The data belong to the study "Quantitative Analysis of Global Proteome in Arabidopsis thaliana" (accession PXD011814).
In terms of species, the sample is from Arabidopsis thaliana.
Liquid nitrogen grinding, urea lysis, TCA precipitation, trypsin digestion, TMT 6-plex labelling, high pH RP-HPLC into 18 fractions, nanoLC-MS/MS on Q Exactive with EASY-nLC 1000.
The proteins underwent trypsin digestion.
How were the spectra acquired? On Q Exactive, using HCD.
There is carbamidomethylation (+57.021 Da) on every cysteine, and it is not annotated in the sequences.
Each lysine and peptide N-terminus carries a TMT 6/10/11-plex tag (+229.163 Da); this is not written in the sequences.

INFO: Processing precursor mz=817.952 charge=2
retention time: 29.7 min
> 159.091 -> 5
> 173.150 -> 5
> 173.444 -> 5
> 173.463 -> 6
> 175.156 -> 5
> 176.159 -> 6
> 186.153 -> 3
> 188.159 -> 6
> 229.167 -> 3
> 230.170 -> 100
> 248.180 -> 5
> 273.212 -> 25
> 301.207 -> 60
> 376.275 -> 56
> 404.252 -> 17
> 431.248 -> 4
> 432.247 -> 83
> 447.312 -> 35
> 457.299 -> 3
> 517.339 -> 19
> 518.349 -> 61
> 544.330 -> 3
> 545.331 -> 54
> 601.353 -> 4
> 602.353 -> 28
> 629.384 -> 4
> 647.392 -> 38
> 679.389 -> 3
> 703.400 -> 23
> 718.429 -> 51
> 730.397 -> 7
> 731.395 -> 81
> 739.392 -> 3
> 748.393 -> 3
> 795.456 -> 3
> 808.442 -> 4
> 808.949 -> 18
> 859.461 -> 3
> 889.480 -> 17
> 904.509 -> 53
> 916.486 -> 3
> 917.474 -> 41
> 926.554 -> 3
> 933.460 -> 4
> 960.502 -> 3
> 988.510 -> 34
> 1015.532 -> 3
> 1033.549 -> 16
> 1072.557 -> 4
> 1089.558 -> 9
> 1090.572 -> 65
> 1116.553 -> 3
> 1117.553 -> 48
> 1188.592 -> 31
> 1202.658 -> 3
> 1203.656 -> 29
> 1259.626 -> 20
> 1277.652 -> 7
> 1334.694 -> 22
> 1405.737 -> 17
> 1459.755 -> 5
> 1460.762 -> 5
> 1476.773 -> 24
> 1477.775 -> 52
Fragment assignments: 376.275 is y1 +K; 447.312 is y2 +A; 518.349 is y3 +A; 647.392 is y4 +E; 718.429 is y5 +A; 904.509 is y6 +W; 1033.549 is y7 +E; 1090.572 is y8 +G; 1203.656 is y9 +L; 1334.694 is y10 +M; 301.207 is b1 +A; 432.247 is b2 +M; 545.331 is b3 +L; 602.353 is b4 +G; 731.395 is b5 +E; 917.474 is b6 +W; 988.510 is b7 +A; 1117.553 is b8 +E; 1188.592 is b9 +A; 1259.626 is b10 +A; 629.384 is y4-H2O; 1015.532 is y7-H2O; 1072.557 is y8-H2O; 273.212 is a1; 404.252 is a2; 517.339 is a3; 703.400 is a5; 889.480 is a6; 1089.558 is a8; 808.949 is precursor-H2O²⁺; 159.091 is imm. W; 230.170 is intact tag
Assignment: AMLGEWAEAAK [99%]
Modified residues: only the fixed ones
Molecular formula: C68[13C]8H121N15[15N]2O20S
Share of listed intensity explained: 85%
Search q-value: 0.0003
Precursor neutral mass: 1633.889 Da
Order taken from the database: none